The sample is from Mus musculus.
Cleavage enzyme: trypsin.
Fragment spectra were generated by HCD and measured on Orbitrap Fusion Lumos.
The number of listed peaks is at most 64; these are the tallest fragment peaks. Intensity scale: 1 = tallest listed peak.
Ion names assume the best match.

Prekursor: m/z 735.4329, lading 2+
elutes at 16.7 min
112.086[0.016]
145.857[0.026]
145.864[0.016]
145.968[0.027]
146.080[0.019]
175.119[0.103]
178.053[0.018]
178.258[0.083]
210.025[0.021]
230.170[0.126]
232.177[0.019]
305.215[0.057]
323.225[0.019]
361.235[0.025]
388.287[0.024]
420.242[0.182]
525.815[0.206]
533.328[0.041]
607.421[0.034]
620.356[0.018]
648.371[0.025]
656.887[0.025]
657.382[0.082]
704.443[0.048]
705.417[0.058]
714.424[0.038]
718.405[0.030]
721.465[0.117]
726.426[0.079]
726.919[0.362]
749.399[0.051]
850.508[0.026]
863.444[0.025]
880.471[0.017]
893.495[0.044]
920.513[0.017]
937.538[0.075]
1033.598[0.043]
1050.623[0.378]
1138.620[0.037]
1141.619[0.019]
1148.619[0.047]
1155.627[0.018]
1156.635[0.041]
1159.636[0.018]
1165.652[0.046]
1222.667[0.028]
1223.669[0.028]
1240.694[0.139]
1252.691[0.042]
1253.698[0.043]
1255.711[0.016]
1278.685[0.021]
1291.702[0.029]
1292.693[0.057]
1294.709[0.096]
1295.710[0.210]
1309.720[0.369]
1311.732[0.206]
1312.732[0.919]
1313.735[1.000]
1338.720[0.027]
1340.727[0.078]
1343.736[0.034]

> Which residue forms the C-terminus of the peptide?
Arginine, R.

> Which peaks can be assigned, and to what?
y1 at 175.12, y2 at 607.42, y3 at 721.47, y4 at 850.51, y5 at 937.54, y6 at 1050.62, y6^2 at 525.82, b1 at 420.24, b2 at 533.33, b3 at 620.36, b4 at 749.40, b5 at 863.44, b6^2 at 648.37, y3-NH3 at 704.44, y5-NH3 at 920.51, y6-NH3 at 1033.60, precursor-H2O^2 at 726.43, precursor-NH3^2 at 726.92, imm R-NH3 at 112.09, tag ion at 305.22

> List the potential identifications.
(tmtpro)-DISENK(tmtpro)R [confident]

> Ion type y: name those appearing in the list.
y1, y2, y3, y4, y5 and y6.

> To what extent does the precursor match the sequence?
Expected m/z 735.4320; deviation +1.2 ppm.

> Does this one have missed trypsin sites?
No cut occurred after K6, so the count is 1.

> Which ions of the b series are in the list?
b1, b2, b3, b4, b5 and b6.